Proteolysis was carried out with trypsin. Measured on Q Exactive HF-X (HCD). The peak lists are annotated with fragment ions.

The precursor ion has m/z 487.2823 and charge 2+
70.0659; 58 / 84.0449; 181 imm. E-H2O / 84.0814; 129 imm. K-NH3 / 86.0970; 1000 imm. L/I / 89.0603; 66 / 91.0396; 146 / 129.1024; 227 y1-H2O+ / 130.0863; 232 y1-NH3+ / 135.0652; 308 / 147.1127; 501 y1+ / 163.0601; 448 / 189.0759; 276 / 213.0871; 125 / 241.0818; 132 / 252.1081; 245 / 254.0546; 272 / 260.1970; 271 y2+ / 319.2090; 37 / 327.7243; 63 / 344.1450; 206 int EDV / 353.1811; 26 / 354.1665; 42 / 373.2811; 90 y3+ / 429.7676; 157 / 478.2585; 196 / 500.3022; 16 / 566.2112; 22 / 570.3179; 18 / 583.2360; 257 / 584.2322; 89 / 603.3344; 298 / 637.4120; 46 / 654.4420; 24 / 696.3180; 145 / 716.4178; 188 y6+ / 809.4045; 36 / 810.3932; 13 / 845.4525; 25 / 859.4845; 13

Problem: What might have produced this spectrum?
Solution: KEEDVIIK, probability 99%

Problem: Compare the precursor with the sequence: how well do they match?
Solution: With a calculated m/z of 487.2819, the error comes to +0.9 ppm.

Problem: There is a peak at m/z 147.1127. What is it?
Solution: m/z 147.1127 = y1+; the last residue (K), charge 1+.

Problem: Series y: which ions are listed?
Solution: y1, y2, y3 and y6.